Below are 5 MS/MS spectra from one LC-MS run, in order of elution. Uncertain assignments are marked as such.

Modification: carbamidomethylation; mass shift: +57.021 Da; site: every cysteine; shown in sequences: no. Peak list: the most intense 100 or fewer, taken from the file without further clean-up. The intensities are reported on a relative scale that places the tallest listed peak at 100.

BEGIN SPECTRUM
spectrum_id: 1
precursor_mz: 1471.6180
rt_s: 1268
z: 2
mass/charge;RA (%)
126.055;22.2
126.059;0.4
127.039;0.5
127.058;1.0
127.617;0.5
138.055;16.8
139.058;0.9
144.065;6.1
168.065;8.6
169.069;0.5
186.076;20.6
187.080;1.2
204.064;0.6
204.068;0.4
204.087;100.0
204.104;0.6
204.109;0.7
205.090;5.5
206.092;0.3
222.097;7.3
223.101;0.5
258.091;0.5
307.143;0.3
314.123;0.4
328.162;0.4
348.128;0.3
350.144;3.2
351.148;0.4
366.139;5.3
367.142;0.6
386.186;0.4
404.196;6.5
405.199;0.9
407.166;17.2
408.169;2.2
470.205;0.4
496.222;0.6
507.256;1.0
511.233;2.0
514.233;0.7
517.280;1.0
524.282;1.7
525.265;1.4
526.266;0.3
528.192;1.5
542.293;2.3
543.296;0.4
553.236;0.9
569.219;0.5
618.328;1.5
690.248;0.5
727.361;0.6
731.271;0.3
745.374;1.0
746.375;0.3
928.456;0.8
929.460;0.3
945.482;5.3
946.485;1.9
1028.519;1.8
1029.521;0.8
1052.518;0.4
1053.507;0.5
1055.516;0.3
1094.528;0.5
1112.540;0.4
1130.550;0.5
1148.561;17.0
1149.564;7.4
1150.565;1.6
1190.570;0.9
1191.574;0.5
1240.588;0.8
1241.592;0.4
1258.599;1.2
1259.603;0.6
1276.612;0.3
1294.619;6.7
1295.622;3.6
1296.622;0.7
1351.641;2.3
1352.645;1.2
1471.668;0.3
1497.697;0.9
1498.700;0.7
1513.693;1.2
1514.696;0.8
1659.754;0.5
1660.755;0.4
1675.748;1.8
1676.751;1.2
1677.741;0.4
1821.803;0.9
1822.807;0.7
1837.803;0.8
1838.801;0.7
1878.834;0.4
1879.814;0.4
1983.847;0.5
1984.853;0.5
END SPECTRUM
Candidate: GGNVTLPCK carrying about 1997 Da of N-glycan of unsettled composition, probability 0.90
Explained peaks:
oxonium HexNAc fragment 138.06
oxonium HexNAc fragment iso1 139.06
oxonium HexNAc fragment 144.07
oxonium HexNAc-2H2O 168.07
oxonium HexNAc-2H2O iso1 169.07
oxonium HexNAc-H2O 186.08
oxonium HexNAc-H2O iso1 187.08
oxonium HexNAc 204.09
oxonium HexNAc iso1 205.09
oxonium HexNAc iso2 206.09
int. PC 258.09
oxonium HexHexNAc 366.14
oxonium HexHexNAc iso1 367.14
y3-H2O+ 386.19
y3+ 404.20
y3+ iso1 405.20
y4+ 517.28
b6-H2O+ 524.28
b6-NH3+ 525.27
b6-NH3+ iso1 526.27
oxonium Hex2HexNAc 528.19
b6+ 542.29
b6+ iso1 543.30
y5+ 618.33
Y0+ 945.48
Y0+ iso1 946.49
Y1+ 1148.56
Y1+ iso1 1149.56
Y1+ iso2 1150.57
Y1+Fuc+ 1294.62
Y1+Fuc+ iso1 1295.62
Y1+Fuc+ iso2 1296.62
Y2+ 1351.64
Y2+ iso1 1352.65
Y3+ 1513.69
Y3+ iso1 1514.70
Y4+ 1675.75
Y4+ iso1 1676.75
Y4+ iso2 1677.74

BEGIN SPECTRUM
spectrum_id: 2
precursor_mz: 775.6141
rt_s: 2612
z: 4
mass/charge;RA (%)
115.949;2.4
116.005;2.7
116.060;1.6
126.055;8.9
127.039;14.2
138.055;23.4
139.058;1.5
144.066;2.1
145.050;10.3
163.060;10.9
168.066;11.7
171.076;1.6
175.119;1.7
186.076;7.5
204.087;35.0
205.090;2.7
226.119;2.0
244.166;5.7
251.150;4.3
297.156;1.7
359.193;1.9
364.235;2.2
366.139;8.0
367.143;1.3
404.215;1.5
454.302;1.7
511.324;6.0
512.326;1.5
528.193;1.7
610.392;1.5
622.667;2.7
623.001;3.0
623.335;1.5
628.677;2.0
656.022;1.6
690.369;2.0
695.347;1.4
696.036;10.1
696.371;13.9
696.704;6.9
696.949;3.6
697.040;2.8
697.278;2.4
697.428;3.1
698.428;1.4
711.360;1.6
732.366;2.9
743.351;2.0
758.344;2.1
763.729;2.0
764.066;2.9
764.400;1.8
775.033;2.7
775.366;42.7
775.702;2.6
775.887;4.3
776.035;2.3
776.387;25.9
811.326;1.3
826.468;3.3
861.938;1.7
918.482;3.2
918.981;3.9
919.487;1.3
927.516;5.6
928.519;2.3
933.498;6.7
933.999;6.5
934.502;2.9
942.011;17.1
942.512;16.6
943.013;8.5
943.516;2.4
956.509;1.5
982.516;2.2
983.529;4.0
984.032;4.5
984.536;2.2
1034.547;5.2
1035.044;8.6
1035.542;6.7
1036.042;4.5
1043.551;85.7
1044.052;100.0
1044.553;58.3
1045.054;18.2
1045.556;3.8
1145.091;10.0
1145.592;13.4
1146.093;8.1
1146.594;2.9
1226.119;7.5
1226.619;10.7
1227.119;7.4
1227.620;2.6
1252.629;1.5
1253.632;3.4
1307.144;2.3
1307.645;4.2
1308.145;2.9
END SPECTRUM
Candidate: LHINHNN[Glycan:HexNAc2Hex5]LTESVGPLPK, probability 0.90
Formula: C129H211N27O60
Theoretical neutral mass: 3098.4290 Da
Error: -0.5 ppm
Protein: Lumican (LUM, P51884)
Protein's organism: Homo sapiens
Explained peaks:
oxonium HexNAc fragment 138.06
oxonium HexNAc fragment iso1 139.06
oxonium HexNAc fragment 144.07
oxonium HexNAc-2H2O 168.07
oxonium HexNAc-H2O 186.08
oxonium HexNAc 204.09
oxonium HexNAc iso1 205.09
y2+ 244.17
b2+ 251.15
b3+ 364.24
oxonium HexHexNAc 366.14
oxonium HexHexNAc iso1 367.14
y4+ 454.30
y5+ 511.32
y5+ iso1 512.33
oxonium Hex2HexNAc 528.19
y6+ 610.39
Y1+++ 696.04
Y1+++ iso1 696.37
Y1+++ iso2 696.70
Y1+++ iso3 697.04
y7+ 697.43
y7+ iso1 698.43
Y2+++ 763.73
Y2+++ iso1 764.07
Y2+++ iso2 764.40
y8+ 826.47
y9+ 927.52
y9+ iso1 928.52
Y0++ 942.01
Y0++ iso1 942.51
Y0++ iso2 943.01
Y0++ iso3 943.52
b8+ 956.51
Y1++ 1043.55
Y1++ iso1 1044.05
Y1++ iso2 1044.55
Y1++ iso3 1045.05
Y2++ 1145.09
Y2++ iso1 1145.59
Y2++ iso2 1146.09
Y2++ iso3 1146.59
Y3++ 1226.12
Y3++ iso1 1226.62
Y3++ iso2 1227.12
Y3++ iso3 1227.62
Y4++ 1307.14
Y4++ iso1 1307.65
Y4++ iso2 1308.15

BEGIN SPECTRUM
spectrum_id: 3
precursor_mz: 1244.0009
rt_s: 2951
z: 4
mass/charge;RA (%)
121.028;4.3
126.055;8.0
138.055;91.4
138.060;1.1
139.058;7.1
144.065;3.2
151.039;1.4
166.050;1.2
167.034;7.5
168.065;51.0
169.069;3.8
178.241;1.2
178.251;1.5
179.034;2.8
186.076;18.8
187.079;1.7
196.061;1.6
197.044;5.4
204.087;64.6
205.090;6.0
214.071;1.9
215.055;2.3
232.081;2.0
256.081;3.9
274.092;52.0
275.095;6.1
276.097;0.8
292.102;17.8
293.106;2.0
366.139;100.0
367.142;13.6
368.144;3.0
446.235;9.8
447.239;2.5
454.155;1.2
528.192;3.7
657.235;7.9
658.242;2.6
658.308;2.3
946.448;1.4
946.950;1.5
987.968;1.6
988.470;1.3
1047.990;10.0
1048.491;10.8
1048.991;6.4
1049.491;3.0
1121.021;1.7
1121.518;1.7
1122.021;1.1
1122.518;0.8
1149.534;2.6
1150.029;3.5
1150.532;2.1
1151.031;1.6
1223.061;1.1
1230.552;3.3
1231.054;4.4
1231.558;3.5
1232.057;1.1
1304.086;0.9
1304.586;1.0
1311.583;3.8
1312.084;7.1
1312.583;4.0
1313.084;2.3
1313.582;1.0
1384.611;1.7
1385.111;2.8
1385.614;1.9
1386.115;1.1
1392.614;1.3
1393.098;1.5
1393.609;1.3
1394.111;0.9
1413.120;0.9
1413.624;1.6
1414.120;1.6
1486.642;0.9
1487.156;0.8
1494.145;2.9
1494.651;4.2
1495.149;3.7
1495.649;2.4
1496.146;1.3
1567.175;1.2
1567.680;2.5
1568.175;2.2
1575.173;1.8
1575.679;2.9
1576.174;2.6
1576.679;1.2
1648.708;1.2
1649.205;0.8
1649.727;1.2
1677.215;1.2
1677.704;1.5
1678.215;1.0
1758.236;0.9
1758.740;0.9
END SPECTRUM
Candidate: unknown

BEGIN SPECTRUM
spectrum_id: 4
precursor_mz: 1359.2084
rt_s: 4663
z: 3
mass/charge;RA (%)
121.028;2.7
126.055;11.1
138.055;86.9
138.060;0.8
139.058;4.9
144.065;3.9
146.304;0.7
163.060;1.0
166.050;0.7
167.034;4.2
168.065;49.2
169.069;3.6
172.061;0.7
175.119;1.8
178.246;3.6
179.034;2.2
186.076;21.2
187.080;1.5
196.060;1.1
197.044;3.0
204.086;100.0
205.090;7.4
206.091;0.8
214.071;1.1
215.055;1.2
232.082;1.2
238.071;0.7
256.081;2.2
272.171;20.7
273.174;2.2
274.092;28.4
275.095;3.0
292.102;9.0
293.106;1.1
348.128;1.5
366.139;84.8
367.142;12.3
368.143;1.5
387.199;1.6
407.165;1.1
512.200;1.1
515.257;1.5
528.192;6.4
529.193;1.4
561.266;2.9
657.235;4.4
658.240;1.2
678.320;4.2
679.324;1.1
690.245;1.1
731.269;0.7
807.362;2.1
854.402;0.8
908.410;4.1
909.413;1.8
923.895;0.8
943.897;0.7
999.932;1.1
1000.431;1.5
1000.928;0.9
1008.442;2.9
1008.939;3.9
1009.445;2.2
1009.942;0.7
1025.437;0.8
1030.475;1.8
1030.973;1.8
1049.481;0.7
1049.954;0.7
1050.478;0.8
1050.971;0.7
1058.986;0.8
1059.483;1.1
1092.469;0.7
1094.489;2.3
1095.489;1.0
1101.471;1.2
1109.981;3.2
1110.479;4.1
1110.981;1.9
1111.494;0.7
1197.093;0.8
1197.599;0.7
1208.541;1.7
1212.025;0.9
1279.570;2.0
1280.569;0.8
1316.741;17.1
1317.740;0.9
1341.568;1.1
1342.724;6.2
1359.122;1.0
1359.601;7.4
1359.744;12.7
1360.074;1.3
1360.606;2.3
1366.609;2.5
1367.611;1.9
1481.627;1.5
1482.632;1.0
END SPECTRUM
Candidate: VAYSNDSANWTEYQDPR, carrying an N-glycan of composition HexNAc4Hex5Fuc1NeuAc1 (+2059.735 Da) at an undetermined site, probability 0.90
Explained peaks:
oxonium HexNAc fragment 138.06
oxonium HexNAc fragment iso1 139.06
oxonium HexNAc fragment 144.07
oxonium HexNAc-2H2O 168.07
oxonium HexNAc-2H2O iso1 169.07
y1+ 175.12
oxonium HexNAc-H2O 186.08
oxonium HexNAc-H2O iso1 187.08
oxonium HexNAc 204.09
oxonium HexNAc iso1 205.09
oxonium HexNAc iso2 206.09
y2+ 272.17
y2+ iso1 273.17
oxonium NeuAc-H2O 274.09
oxonium NeuAc-H2O iso1 275.10
oxonium NeuAc 292.10
oxonium NeuAc iso1 293.11
oxonium HexHexNAc 366.14
oxonium HexHexNAc iso1 367.14
oxonium HexHexNAc iso2 368.14
y3+ 387.20
oxonium HexHexNAcFuc 512.20
y4+ 515.26
oxonium Hex2HexNAc 528.19
oxonium Hex2HexNAc iso1 529.19
oxonium HexHexNAcNeuAc 657.24
oxonium HexHexNAcNeuAc iso1 658.24
y5+ 678.32
y5+ iso1 679.32
y6+ 807.36
y7+ 908.41
y7+ iso1 909.41
Y0++ 1008.44
Y0++ iso1 1008.94
Y0++ iso2 1009.45
Y0++ iso3 1009.94
y8+ 1094.49
y8+ iso1 1095.49
Y1++ 1109.98
Y1++ iso1 1110.48
Y1++ iso2 1110.98
y9+ 1208.54
y10+ 1279.57
y10+ iso1 1280.57
y11+ 1366.61
y11+ iso1 1367.61
y12+ 1481.63
y12+ iso1 1482.63

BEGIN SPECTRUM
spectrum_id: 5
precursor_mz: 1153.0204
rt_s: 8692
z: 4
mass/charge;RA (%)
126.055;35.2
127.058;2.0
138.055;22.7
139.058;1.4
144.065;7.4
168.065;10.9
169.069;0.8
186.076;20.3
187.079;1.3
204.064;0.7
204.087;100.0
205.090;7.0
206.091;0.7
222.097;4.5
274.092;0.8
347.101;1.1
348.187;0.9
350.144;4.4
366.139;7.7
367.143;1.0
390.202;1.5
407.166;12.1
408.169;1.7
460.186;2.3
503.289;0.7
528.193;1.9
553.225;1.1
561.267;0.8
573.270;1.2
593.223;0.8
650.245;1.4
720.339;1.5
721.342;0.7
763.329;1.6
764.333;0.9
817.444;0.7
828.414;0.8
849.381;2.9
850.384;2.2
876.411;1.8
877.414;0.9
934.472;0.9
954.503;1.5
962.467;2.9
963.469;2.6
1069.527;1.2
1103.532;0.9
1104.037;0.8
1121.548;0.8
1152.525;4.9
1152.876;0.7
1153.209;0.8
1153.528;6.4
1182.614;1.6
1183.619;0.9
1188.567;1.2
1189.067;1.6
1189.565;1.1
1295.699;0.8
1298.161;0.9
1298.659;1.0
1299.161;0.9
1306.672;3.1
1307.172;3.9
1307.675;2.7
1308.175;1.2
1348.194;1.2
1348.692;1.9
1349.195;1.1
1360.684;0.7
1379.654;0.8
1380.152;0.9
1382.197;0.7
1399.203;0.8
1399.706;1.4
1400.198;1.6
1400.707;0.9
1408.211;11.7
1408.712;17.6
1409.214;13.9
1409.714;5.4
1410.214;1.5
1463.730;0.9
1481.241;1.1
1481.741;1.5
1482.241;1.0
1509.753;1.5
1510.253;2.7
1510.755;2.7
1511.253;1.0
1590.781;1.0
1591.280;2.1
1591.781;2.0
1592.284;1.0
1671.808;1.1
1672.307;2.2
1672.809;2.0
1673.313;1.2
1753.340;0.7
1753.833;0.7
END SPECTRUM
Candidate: unidentified

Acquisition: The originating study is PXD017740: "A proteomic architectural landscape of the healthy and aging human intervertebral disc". This sample is of Homo sapiens origin. Experimental condition: material: intervertebral disc; extract: 4M guanidine hydrochloride extract, tryptic peptides; fraction: high pH reversed-phase fraction 2. The protein sample was treated with trypsin for digestion. Recorded with HCD fragmentation (instrument: Orbitrap Fusion Lumos).